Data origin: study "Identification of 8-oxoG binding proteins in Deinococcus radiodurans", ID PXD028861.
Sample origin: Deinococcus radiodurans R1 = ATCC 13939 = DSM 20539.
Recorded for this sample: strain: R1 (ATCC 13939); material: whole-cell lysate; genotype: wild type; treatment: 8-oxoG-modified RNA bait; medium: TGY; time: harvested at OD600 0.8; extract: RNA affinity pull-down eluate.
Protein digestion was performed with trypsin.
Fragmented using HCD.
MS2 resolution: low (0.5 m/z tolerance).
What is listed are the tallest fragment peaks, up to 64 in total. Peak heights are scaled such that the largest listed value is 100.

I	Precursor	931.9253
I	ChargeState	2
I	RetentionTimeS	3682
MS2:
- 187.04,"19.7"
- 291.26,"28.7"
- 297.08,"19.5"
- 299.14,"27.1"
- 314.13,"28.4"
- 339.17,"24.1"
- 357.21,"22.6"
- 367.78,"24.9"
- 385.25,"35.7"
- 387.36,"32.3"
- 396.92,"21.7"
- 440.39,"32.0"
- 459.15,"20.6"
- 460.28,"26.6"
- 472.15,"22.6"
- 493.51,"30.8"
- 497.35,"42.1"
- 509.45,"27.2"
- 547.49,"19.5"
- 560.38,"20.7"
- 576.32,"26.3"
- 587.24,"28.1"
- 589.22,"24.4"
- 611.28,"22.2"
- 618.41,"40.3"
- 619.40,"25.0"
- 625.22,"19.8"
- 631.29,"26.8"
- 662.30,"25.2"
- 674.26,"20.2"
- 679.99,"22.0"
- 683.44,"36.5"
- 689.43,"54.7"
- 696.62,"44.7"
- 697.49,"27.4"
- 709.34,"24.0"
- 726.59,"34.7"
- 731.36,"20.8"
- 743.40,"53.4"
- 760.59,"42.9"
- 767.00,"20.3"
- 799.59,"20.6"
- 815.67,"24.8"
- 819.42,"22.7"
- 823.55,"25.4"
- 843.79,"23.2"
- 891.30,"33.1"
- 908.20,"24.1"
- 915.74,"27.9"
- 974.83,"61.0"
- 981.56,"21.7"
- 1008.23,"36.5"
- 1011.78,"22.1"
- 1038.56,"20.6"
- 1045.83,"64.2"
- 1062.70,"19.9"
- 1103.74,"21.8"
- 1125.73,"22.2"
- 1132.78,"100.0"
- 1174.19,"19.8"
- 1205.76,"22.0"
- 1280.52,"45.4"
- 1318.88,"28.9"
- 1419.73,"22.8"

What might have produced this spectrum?
VGDDGTWSADVAAPTEGSK
Confidence in the match: very strong

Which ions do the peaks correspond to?
291.26 y3, 387.36 b4, 618.41 y6, 689.43 y7, 731.36 b7, 760.59 y8, 974.83 y10, 1045.83 y11, 1103.74 b11, 1132.78 y12, 1318.88 y13, 1419.73 y14

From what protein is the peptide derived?
Bacterial Ig domain-containing protein (DR_2528, Q9RRG4), residues 362 to 380.

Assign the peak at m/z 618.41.
m/z 618.41: y6, the last 6 residues (PTEGSK), charge 1+.